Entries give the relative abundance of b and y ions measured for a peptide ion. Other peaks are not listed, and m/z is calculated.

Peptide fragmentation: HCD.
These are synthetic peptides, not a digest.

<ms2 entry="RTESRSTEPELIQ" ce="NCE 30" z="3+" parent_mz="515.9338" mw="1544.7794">
<MZ>147.076 258.156 260.160 315.670 387.199 409.709 474.231 522.757 587.278 599.340 630.332 643.820 644.823 700.362 829.430 947.454 1286.634</MZ>
<RelativeIntensity>45 1 7 1 1 1 9 1 62 1 12 100 14 66 1 1 1</RelativeIntensity>
<label>"y1" "b2" "y2" "b5++" "b3" "b7++" "b4" "b9++" "b10++" "y5" "b5" "b11++" "y11++" "b12++" "y7" "b8" "b11"</label>
</ms2>

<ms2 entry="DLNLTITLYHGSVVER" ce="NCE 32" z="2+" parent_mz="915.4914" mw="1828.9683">
<MZ>175.119 229.118 304.162 343.161 403.230 456.245 530.283 557.293 580.807 589.330 637.349 646.352 687.872 783.411 801.436 946.474 1059.558 1160.606 1273.690 1374.738 1487.822 1601.865</MZ>
<RelativeIntensity>14 31 4 71 7 19 7 17 13 5 5 39 13 46 7 66 36 100 45 49 8 5</RelativeIntensity>
<label>"y1" "b2" "y2" "b3" "y3" "b4" "y9++" "b5" "y10++" "y5" "y11++" "y6" "y12++" "y7" "y14++" "y8" "y9" "y10" "y11" "y12" "y13" "y14"</label>
</ms2>

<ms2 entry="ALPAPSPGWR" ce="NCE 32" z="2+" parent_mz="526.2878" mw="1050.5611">
<MZ>175.119 185.128 282.181 301.656 350.182 353.218 361.198 385.701 418.220 434.227 490.769 515.273 602.305 699.357 770.394 867.447</MZ>
<RelativeIntensity>2 7 6 1 80 2 1 6 1 49 1 17 6 100 12 30</RelativeIntensity>
<label>"y1" "b2" "b3" "y5++" "y6++" "b4" "y2" "y7++" "y3" "y8++" "y9++" "y4" "y5" "y6" "y7" "y8"</label>
</ms2>

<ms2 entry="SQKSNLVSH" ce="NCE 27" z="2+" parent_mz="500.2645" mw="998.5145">
<MZ>156.077 216.098 243.109 342.177 344.193 392.719 431.225 456.749 569.304 656.336 658.352 757.420 784.431 844.452</MZ>
<RelativeIntensity>100 49 63 10 7 37 7 8 7 71 7 18 82 27</RelativeIntensity>
<label>"y1" "b2" "y2" "y3" "b3" "y7++" "b4" "y8++" "y5" "y6" "b6" "b7" "y7" "b8"</label>
</ms2>

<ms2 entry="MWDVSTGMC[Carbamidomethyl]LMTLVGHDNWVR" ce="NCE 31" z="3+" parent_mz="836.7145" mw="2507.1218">
<MZ>175.119 274.187 318.127 433.154 460.267 491.746 532.222 574.310 619.254 664.332 689.337 720.874 800.890 826.395 866.410 883.417 894.921 945.445 982.485 988.961 1038.495 1095.569 1096.008 1189.048 1196.617 1327.658 1440.742 1600.772</MZ>
<RelativeIntensity>28 7 53 100 3 3 4 26 4 4 21 9 19 27 8 96 32 34 51 65 23 26 44 4 48 31 12 3</RelativeIntensity>
<label>"y1" "y2" "b2" "b3" "y3" "y8++" "b4" "y4" "b5" "y11++" "y5" "y12++" "y13++" "y6" "y14++" "y7" "y15++" "y16++" "y8" "y17++" "y18++" "y9" "y19++" "y20++" "y10" "y11" "y12" "y13"</label>
</ms2>

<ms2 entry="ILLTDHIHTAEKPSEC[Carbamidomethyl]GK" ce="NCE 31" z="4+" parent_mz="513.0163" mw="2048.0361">
<MZ>147.113 204.134 227.175 339.150 364.165 403.197 493.208 498.577 536.919 553.761 570.602 608.297 622.290 645.991 677.292 678.832 747.362 804.875 805.387 855.399 1243.574</MZ>
<RelativeIntensity>14 11 33 14 17 5 7 11 7 7 34 100 14 32 42 8 8 12 15 22 4</RelativeIntensity>
<label>"y1" "y2" "b2" "y6++" "y3" "y7++" "y4" "y13+++" "y14+++" "y10++" "y15+++" "y16+++" "y11++" "y17+++" "y6" "y12++" "y13++" "y14++" "y7" "y15++" "y11"</label>
</ms2>

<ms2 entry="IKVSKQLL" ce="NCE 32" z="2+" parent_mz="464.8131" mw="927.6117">
<MZ>132.102 242.186 245.186 341.255 342.724 373.245 399.266 408.271 428.287 501.340 588.372 684.440 687.440 797.524</MZ>
<RelativeIntensity>37 31 15 17 10 15 7 60 4 23 49 15 100 6</RelativeIntensity>
<label>"y1" "b2" "y2" "b3" "b6++" "y3" "b7++" "y7++" "b4" "y4" "y5" "b6" "y6" "b7"</label>
</ms2>

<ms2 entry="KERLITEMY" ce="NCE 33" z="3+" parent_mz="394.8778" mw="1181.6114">
<MZ>182.081 264.169 313.122 320.711 371.235 414.246 435.756 527.330 640.414 741.462 870.504</MZ>
<RelativeIntensity>100 3 2 7 11 11 22 10 17 8 39</RelativeIntensity>
<label>"y1" "b4++" "y2" "b5++" "b6++" "b3" "b7++" "b4" "b5" "b6" "b7"</label>
</ms2>

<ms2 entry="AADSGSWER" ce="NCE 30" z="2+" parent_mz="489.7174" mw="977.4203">
<MZ>143.081 175.119 258.108 289.140 304.162 345.140 361.167 402.162 490.241 577.273 634.294 721.326 836.353 907.390</MZ>
<RelativeIntensity>51 16 16 1 7 4 2 1 17 17 42 59 100 12</RelativeIntensity>
<label>"b2" "y1" "b3" "y4++" "y2" "b4" "y6++" "b5" "y3" "y4" "y5" "y6" "y7" "y8"</label>
</ms2>

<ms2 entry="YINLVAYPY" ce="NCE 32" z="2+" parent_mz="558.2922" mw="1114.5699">
<MZ>182.081 277.155 279.134 391.198 442.197 504.282 603.350 674.387 837.451</MZ>
<RelativeIntensity>11 5 100 17 5 5 5 6 2</RelativeIntensity>
<label>"y1" "b2" "y2" "b3" "y3" "b4" "b5" "b6" "b7"</label>
</ms2>